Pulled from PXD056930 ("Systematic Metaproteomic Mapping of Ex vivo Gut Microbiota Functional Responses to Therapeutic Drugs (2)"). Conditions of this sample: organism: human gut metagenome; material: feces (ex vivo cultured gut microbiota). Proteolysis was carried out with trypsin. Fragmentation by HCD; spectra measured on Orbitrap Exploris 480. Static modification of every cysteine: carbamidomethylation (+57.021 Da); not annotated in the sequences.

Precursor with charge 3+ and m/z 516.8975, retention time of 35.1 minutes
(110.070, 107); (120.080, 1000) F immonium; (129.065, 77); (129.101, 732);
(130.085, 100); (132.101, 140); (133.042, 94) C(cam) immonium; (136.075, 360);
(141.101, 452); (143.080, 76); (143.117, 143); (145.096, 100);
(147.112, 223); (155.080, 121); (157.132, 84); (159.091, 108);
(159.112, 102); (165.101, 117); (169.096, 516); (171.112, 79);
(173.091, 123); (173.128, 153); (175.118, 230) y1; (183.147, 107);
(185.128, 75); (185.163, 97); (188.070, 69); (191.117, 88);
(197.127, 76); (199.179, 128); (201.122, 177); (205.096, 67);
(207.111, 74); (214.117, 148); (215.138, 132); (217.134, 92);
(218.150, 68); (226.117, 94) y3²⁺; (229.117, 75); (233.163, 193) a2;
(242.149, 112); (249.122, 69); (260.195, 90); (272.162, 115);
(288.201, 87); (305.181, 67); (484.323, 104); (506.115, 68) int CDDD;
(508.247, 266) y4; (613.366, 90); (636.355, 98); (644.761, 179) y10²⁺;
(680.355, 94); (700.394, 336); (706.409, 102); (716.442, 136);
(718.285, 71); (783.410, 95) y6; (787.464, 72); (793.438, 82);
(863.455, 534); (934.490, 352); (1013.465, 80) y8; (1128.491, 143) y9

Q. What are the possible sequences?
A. IFCDDDFKGFER
Estimated confidence: near certain, 99%

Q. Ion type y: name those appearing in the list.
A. y1, y3, y4, y6, y8, y9 and y10.

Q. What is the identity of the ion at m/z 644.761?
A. At m/z 644.761 the ion is y10²⁺, which denotes the last 10 residues (CDDDFKGFER), charge 2+.

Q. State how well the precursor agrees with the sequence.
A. m/z calculated: 516.8978. Resulting error: -0.5 ppm.

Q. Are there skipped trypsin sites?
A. It contains 1, located after K8.